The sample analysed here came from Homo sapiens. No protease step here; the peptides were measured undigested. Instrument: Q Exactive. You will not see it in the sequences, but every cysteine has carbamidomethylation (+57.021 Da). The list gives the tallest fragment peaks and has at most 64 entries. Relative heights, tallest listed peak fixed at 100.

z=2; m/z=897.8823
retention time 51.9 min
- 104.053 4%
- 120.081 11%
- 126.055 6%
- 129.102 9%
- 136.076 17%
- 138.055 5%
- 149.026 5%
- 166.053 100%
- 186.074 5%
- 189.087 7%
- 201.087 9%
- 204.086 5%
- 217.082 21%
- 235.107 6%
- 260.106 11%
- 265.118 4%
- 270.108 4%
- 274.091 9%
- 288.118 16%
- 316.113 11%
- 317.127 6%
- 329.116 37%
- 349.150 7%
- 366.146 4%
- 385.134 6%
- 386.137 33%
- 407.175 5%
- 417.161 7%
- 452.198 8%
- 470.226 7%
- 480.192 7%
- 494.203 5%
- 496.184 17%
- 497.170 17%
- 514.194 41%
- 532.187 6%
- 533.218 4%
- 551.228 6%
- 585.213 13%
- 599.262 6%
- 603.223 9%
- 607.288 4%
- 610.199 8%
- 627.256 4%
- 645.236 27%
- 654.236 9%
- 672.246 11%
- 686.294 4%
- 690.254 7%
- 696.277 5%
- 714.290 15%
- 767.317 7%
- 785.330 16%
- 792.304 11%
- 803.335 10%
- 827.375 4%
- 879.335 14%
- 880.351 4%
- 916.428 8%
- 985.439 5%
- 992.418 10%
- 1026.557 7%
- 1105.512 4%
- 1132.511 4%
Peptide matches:
1. SEAEDASLLSFMQGYM[Oxidation] (99%)
PTMs: oxidation on M16; Elemental formula: C76H115N17O29S2; Intensity explained: 79%; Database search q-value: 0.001; Protein: Apolipoprotein C-III (APOC3, P02656); Position in protein: 21-36; Protein's organism: Homo sapiens; Neutral mass: 1793.750 Da
What each peak is: 104.053 -> imm(M) | 120.081 -> imm(F) | 136.076 -> imm(Y) | 166.053 -> y1 | 189.087 -> a2 | 201.087 -> int. EA | 217.082 -> b2 | 235.107 -> int. SF | 260.106 -> int. MQ | 265.118 -> y2-CH4SO | 270.108 -> b3-H2O | 288.118 -> b3 | 316.113 -> int. AED | 317.127 -> int. MQG | 329.116 -> y2 | 349.150 -> int. QGY | 366.146 -> int. SFM | 386.137 -> y3 | 407.175 -> int. FMQ | 417.161 -> b4 | 480.192 -> int. MQGY | 494.203 -> int. SFMQ | 496.184 -> y4-H2O | 497.170 -> y4-NH3 | 514.194 -> y4 | 532.187 -> b5 | 585.213 -> b6-H2O | 603.223 -> b6 | 645.236 -> y5 | 672.246 -> b7-H2O | 690.254 -> b7 | 785.330 -> b8-H2O | 792.304 -> y6 | 803.335 -> b8 | 879.335 -> y7 | 916.428 -> b9 | 985.439 -> b10-H2O | 992.418 -> y8 | 1105.512 -> y9 | 1132.511 -> b11-H2O